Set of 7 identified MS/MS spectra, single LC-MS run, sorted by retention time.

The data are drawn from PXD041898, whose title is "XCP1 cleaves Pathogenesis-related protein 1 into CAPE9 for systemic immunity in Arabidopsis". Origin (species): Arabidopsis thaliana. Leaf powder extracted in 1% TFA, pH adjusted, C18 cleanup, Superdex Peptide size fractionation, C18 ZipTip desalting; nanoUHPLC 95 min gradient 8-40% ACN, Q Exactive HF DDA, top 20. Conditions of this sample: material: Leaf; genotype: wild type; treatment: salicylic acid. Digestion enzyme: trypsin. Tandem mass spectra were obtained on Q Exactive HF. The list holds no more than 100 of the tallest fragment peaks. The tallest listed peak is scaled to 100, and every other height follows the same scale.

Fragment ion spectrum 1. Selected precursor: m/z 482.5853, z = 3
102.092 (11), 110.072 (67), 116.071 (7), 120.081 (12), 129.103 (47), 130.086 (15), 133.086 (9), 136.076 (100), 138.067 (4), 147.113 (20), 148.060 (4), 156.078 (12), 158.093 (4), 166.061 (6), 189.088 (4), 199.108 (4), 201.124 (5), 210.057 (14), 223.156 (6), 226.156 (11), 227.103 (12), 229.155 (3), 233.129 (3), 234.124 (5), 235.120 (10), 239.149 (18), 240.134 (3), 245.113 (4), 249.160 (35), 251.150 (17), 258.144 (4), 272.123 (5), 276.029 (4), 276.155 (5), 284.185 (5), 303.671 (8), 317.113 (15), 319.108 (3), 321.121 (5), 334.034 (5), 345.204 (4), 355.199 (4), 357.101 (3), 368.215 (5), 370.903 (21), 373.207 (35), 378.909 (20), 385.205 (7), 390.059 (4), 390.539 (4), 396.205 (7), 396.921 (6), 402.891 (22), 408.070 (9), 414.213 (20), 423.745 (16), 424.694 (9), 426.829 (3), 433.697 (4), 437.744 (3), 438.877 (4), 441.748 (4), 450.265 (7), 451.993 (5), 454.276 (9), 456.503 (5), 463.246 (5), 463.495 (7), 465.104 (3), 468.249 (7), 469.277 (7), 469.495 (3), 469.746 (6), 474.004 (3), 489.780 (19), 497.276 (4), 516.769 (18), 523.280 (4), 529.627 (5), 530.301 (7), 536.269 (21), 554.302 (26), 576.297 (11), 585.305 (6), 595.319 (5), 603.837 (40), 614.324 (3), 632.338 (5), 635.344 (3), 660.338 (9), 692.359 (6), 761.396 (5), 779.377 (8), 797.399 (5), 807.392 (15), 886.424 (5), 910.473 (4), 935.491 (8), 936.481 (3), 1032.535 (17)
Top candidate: YLHPKDGVYPEK
Certainty: 99%
Molecular formula: C68H100N16O19
Error: -0.7 ppm
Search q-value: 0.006
Precursor neutral mass: 1444.734 Da
Termini: one end was not made by the enzyme
Interpreted peaks: Imm-H (110.072) | y1-H2O (129.103) | y1-NH3 (130.086) | Imm-Y (136.076) | y1 (147.113) | a2 (249.160) | y2-H2O (258.144) | internal-DGV (272.123) | y2 (276.155) | y3-H2O (355.199) | y3 (373.207) | y10(3+) (390.539) | b3-H2O (396.205) | b3 (414.213) | y8(2+) (468.249) | y9(2+) (516.769) | y4 (536.269) | y10-H2O(2+) (576.297) | y10(2+) (585.305) | y5 (635.344) | internal-PKDGVY (660.338) | y6 (692.359) | y7 (807.392) | b8 (910.473) | y8 (935.491) | y9 (1032.535)

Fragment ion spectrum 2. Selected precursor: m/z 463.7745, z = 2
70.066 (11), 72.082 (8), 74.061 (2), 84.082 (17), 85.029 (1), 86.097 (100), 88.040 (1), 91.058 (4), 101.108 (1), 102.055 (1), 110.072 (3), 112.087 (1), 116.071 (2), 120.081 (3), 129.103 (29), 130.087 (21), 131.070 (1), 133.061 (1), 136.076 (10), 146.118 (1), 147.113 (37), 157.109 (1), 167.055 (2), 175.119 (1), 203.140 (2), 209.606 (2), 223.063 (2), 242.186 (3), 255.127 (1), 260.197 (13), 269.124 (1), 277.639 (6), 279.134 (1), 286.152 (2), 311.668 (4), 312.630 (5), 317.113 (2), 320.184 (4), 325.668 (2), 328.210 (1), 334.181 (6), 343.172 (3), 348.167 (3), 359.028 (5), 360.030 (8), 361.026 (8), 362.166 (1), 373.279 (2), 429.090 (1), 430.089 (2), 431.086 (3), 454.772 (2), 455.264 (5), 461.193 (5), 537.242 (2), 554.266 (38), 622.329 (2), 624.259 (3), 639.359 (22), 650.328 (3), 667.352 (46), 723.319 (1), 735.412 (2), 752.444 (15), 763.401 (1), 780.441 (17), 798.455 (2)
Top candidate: REGPNLLK
Certainty: 95%
Molecular formula: C40H71N13O12
Error: -0.1 ppm
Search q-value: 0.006
Precursor neutral mass: 925.534 Da
Termini: one end was not made by the enzyme
Interpreted peaks: Imm-P (70.066) | Imm-K-NH3 (84.082) | Imm-L/I (86.097) | Imm-K (101.108) | Imm-E (102.055) | Imm-R-NH3 (112.087) | y1-H2O (129.103) | y1-NH3 (130.087) | y1 (147.113) | y2-H2O (242.186) | y2 (260.197) | b2-NH3 (269.124) | b5(2+) (277.639) | b2 (286.152) | b6-NH3(2+) (325.668) | b6(2+) (334.181) | b3 (343.172) | y3 (373.279) | precursor-H2O(2+) (454.772) | precursor-NH3(2+) (455.264) | b5-NH3 (537.242) | b5 (554.266) | a6 (639.359) | b6-NH3 (650.328) | b6 (667.352) | a7 (752.444) | b7-NH3 (763.401) | b7 (780.441)

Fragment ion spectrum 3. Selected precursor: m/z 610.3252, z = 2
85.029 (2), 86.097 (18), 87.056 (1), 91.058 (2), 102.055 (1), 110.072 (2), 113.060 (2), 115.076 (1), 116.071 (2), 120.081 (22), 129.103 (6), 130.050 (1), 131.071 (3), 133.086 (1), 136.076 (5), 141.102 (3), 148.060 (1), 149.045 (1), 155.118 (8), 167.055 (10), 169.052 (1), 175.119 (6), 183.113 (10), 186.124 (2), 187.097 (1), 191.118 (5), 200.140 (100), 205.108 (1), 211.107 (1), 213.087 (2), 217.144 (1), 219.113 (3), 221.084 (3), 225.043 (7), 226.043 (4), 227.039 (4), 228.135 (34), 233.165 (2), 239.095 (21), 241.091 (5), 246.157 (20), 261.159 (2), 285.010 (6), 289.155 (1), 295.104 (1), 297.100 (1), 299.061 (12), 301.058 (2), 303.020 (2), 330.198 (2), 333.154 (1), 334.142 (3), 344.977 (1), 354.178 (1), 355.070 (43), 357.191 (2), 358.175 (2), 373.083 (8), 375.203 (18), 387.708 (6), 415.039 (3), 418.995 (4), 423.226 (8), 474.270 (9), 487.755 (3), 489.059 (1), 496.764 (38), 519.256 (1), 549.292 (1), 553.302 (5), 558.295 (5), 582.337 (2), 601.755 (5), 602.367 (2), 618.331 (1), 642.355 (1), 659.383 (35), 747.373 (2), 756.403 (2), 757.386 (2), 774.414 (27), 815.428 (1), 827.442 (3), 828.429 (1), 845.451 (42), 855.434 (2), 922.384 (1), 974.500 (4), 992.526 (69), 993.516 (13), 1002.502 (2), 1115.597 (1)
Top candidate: NIFADGKVEAR
Certainty: 99%
Molecular formula: C53H86N16O17
Error: +0.1 ppm
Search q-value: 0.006
Precursor neutral mass: 1218.636 Da
Termini: one end was not made by the enzyme
Interpreted peaks: Imm-L/I (86.097) | a1 (87.056) | Imm-E (102.055) | Imm-F (120.081) | y1 (175.119) | internal-GK (186.124) | internal-FA-CO (191.118) | a2 (200.140) | b2-NH3 (211.107) | internal-FA (219.113) | b2 (228.135) | internal-IF-CO (233.165) | y2 (246.157) | internal-IF (261.159) | y6(2+) (330.198) | internal-FAD (334.142) | b3-H2O (357.191) | b3-NH3 (358.175) | b3 (375.203) | y7(2+) (387.708) | b8(2+) (423.226) | y4 (474.270) | b9(2+) (487.755) | y9(2+) (496.764) | y10(2+) (553.302) | y5 (602.367) | y6-NH3 (642.355) | y6 (659.383) | y7-H2O (756.403) | y7-NH3 (757.386) | y7 (774.414) | b8-H2O (827.442) | b8-NH3 (828.429) | b8 (845.451) | b9 (974.500) | y9 (992.526)

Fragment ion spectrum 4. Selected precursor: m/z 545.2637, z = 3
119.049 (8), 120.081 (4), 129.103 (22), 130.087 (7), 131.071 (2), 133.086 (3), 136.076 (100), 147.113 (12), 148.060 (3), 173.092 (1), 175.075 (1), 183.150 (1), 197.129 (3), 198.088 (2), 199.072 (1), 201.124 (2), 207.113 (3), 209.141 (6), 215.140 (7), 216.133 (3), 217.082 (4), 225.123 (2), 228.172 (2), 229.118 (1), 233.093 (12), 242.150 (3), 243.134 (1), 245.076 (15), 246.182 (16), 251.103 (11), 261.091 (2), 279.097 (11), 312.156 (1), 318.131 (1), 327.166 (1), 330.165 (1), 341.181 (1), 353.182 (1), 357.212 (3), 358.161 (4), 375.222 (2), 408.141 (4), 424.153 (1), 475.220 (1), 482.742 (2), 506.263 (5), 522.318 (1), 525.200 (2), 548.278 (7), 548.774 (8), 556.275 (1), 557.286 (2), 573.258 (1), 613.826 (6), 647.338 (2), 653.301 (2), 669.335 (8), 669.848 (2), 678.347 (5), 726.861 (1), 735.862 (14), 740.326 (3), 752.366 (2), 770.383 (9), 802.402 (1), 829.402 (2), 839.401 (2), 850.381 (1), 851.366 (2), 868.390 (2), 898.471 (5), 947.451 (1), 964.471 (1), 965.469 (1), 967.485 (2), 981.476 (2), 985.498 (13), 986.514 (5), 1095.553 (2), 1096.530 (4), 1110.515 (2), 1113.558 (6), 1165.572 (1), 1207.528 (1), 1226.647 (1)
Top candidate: YDEIQSKTYMEVK
Certainty: 99%
Molecular formula: C72H112N16O25S
Error: -0.8 ppm
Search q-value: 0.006
Precursor neutral mass: 1632.769 Da
Termini: one end was not made by the enzyme
Interpreted peaks: y1-H2O (129.103) | y1-NH3 (130.087) | Imm-Y (136.076) | y1 (147.113) | internal-EV-CO (201.124) | internal-EI-CO (215.140) | internal-SK (216.133) | internal-DE-CO (217.082) | internal-EI-H2O (225.123) | y2-H2O (228.172) | internal-EV (229.118) | internal-IQ (242.150) | internal-EI (243.134) | internal-DE (245.076) | y2 (246.182) | a2 (251.103) | b2-H2O (261.091) | b2 (279.097) | y3-H2O (357.212) | internal-DEI (358.161) | y3 (375.222) | b3 (408.141) | internal-YME (424.153) | y4 (506.263) | internal-TYME (525.200) | y9-H2O(2+) (548.278) | y9-NH3(2+) (548.774) | y9(2+) (557.286) | y10(2+) (613.826) | y5 (669.335) | y11(2+) (678.347) | y12-H2O(2+) (726.861) | y12(2+) (735.862) | y6-H2O (752.366) | y6 (770.383) | y7 (898.471) | b8-H2O (947.451) | b8 (965.469) | y8-H2O (967.485) | y8 (985.498) | y9-H2O (1095.553) | y9-NH3 (1096.530) | b9-H2O (1110.515) | y9 (1113.558) | y10 (1226.647)

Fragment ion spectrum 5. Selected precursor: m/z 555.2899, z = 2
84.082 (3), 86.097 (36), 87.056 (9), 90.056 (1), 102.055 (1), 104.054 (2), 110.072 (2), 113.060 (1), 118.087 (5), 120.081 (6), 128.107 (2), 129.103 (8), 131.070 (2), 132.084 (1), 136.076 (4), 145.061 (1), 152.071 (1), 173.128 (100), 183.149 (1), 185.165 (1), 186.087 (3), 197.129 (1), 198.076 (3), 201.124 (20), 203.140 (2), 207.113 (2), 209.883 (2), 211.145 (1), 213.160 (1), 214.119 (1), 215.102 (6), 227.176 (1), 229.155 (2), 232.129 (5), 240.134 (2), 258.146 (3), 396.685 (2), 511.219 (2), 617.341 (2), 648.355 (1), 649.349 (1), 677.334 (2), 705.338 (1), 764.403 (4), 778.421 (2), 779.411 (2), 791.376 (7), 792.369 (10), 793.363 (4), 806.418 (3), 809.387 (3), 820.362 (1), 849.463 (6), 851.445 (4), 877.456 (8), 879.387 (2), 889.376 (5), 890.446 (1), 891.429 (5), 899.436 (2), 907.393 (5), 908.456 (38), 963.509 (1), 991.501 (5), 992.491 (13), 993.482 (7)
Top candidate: SLGSFRSAANV picked at isotope +1
Certainty: 90%
Molecular formula: C47H77N15O16
Precursor neutral mass: 1108.565 Da (M+1 peak)
Interpreted peaks: Imm-L/I (86.097) | Imm-N (87.056) | y1 (118.087) | Imm-F (120.081) | internal-GS (145.061) | a2 (173.128) | internal-AN (186.087) | b2 (201.124) | y2-H2O (214.119) | y2-NH3 (215.102) | y2 (232.129) | b3-H2O (240.134) | b3 (258.146) | y6 (617.341) | b6 (648.355) | y7 (764.403) | a8 (778.421) | b8 (806.418) | a9 (849.463) | y8 (851.445) | b9 (877.456) | y9-H2O (890.446) | y9-NH3 (891.429) | y9 (908.456) | a10 (963.509) | b10 (991.501)

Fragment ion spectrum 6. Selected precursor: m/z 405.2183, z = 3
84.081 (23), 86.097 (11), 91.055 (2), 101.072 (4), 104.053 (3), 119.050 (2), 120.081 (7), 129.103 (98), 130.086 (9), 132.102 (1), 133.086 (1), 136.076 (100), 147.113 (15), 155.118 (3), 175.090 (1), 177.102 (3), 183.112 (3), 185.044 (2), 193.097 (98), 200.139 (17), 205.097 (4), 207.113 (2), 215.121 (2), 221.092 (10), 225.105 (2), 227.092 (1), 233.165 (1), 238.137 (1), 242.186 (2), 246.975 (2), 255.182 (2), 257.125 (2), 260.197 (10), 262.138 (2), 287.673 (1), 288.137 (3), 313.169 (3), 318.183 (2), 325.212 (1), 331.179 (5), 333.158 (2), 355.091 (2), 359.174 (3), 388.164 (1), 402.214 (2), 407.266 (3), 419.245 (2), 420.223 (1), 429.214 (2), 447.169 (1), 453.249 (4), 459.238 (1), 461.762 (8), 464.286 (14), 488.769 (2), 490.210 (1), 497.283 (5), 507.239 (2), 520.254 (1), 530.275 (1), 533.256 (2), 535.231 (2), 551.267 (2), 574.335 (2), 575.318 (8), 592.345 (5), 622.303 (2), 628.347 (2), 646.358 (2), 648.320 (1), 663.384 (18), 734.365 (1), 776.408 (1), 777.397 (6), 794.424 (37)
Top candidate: GYAKMAQGFLK
Certainty: 99%
Molecular formula: C56H88N14O14S
Error: +0.5 ppm
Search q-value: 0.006
Precursor neutral mass: 1212.633 Da
Termini: one end was not made by the enzyme
Interpreted peaks: Imm-K-NH3 (84.081) | Imm-L/I (86.097) | Imm-Q (101.072) | Imm-M (104.053) | Imm-F (120.081) | y1-H2O (129.103) | y1-NH3 (130.086) | Imm-Y (136.076) | y1 (147.113) | internal-GF-CO (177.102) | a2 (193.097) | internal-AK (200.139) | internal-GF (205.097) | b2 (221.092) | y2-H2O (242.186) | internal-AQG (257.125) | y2 (260.197) | internal-GFL (318.183) | internal-AKM (331.179) | internal-QGF (333.158) | internal-MAQG (388.164) | b4-H2O (402.214) | y3 (407.266) | b4 (420.223) | y8-NH3(2+) (453.249) | internal-KMAQ (459.238) | y8(2+) (461.762) | y4 (464.286) | y9-NH3(2+) (488.769) | y9(2+) (497.283) | b5-H2O (533.256) | b5 (551.267) | y5-NH3 (575.318) | y5 (592.345) | b6 (622.303) | y6-NH3 (646.358) | y6 (663.384) | y7-NH3 (777.397) | y7 (794.424)

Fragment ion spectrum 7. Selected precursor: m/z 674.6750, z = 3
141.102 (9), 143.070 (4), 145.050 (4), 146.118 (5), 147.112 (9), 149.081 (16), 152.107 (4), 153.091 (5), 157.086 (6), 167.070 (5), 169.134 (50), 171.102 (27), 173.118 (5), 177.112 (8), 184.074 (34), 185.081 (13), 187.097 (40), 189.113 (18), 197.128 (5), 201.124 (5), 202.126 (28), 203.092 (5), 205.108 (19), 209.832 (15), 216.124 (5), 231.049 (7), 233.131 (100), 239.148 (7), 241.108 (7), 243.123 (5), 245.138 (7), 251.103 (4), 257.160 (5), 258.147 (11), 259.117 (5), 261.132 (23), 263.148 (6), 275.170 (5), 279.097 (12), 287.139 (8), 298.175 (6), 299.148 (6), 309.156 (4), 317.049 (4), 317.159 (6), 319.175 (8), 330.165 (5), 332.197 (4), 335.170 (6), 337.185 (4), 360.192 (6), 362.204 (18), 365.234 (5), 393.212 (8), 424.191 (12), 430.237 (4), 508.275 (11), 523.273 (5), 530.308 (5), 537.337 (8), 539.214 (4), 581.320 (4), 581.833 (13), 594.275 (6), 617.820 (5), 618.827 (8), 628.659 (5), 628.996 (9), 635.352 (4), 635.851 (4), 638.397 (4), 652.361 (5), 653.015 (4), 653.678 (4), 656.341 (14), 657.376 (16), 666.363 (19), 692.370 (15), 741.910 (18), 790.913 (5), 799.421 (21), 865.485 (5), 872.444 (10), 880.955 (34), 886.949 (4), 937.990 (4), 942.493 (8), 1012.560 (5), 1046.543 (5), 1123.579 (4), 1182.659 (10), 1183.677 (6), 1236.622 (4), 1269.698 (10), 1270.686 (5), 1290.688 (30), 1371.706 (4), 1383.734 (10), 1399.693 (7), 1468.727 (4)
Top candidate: M[Oxidation]IYDVNSGLFRSFLSQK picked at isotope +1
Certainty: 99%
Molecular formula: C91H141N23O27S
From protein: Wound-induced basic protein (At3g07230, A0A654F4Y0)
Species: Arabidopsis thaliana
Precursor neutral mass: 2021.003 Da (M+1 peak)
Interpreted peaks: y1 (147.112) | b2-CH4SO (197.128) | a2 (233.131) | y2-H2O (257.160) | y2-NH3 (258.147) | y2 (275.170) | b3-CH4SO (360.192) | y3 (362.204) | b3 (424.191) | b4 (539.214) | y11(2+) (635.352) | y11(2+) 13C (635.851) | precursor-CH4SO(3+) (653.015) | y12(2+) (692.370) | y13(2+) (741.910) | y14-NH3(2+) (790.913) | y14(2+) (799.421) | y7 (865.485) | y15-NH3(2+) (872.444) | y15(2+) (880.955) | y8 (1012.560) | y10 (1182.659) | y11 (1269.698) | y12 (1383.734) | b12 (1399.693)